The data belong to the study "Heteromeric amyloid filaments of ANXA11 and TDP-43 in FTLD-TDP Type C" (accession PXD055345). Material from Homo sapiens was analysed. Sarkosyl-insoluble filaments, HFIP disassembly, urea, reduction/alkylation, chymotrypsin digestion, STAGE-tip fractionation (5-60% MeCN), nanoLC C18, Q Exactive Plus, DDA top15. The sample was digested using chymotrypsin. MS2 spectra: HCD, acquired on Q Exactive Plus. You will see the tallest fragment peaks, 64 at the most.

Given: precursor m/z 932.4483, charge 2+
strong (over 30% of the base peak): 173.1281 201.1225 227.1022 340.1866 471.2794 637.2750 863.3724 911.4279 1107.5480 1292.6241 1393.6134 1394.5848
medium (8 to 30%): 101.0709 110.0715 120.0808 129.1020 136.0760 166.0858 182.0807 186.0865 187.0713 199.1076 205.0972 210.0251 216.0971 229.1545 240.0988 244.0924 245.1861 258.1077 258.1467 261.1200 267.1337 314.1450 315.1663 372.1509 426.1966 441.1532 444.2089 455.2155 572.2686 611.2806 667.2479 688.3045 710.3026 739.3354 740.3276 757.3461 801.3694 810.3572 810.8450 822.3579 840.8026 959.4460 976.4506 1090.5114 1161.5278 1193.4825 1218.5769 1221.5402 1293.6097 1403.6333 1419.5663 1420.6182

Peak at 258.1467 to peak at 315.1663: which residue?
Peak-to-peak difference 57.0196; matches glycine (G), residue mass 57.0215.

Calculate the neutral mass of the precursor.
Multiplying (m/z − 1.00728) by 2 gives a neutral mass of 1862.882 Da.

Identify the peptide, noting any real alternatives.
SLGGEQGQPVHMGDPELL (prob. 99%)

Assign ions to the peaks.
imm. Q	101.0709
imm. H	110.0715
a2+	173.1281
QG internal	186.0865
GE internal	187.0713
PE-CO internal	199.1076
b2+	201.1225
PE internal	227.1022
EQ-H2O internal	240.0988
GGE internal	244.0924
y2+	245.1861
EQ internal	258.1077
b3+	258.1467
QGQ internal	314.1450
b4+	315.1663
PEL internal	340.1866
GGEQ internal	372.1509
b5-H2O+	426.1966
HMGD internal	441.1532
b5+	444.2089
DPEL internal	455.2155
y4+	471.2794
b6+	572.2686
b12++	611.2806
PVHMGD internal	637.2750
b14-H2O++	688.3045
b8-H2O+	739.3354
b8-NH3+	740.3276
b8+	757.3461
b16++	810.3572
y8+	911.4279
b11+	1090.5114
y10+	1107.5480
y11-NH3+	1218.5769
y12+	1292.6241
b14+	1393.6134

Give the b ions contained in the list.
b2, b3, b4, b5, b6, b8, b11, b12, b14 and b16.